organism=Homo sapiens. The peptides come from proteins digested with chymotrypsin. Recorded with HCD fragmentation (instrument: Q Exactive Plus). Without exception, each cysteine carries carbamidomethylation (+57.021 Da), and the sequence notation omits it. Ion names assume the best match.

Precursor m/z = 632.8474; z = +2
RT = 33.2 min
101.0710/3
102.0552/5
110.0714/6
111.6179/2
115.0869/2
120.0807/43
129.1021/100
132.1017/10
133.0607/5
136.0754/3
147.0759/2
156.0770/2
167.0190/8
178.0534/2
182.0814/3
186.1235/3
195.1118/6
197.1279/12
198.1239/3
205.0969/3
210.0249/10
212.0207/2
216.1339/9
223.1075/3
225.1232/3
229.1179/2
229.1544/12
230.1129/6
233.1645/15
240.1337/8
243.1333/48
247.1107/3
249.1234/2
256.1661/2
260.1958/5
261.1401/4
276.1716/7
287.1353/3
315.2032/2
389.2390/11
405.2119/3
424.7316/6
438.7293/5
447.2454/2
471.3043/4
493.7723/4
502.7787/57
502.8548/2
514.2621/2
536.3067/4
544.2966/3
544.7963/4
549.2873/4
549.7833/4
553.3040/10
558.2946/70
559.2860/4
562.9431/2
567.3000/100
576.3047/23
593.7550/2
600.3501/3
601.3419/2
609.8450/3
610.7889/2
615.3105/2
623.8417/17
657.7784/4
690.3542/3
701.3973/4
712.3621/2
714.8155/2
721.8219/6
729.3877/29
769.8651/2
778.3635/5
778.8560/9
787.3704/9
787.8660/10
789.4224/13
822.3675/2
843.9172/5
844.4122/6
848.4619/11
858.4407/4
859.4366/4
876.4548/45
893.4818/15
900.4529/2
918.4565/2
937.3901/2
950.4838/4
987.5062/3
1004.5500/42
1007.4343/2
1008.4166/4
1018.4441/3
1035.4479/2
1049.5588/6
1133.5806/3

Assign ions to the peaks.
132.1017 → y1+
389.2390 → y3+
536.3067 → y4+
950.4838 → y7+
1049.5588 → y8+
216.1339 → b2+
315.2032 → b3+
471.3043 → b4+
600.3501 → b5+
729.3877 → b6+
876.4548 → b7+
438.7293 → b7++
1004.5500 → b8+
502.7787 → b8++
567.3000 → b9++
243.1333 → y2-H2O+
198.1239 → b2-H2O+
712.3621 → b6-NH3+
858.4407 → b7-H2O+
859.4366 → b7-NH3+
493.7723 → b8-H2O++
558.2946 → b9-H2O++
701.3973 → a6+
848.4619 → a7+
623.8417 → prec-H2O++
276.1716 → internal FK
405.2119 → internal EFK
514.2621 → internal VREE
102.0552 → imm E
120.0807 → imm F

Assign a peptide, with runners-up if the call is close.
SKVREEFKEL (almost certain, 99%)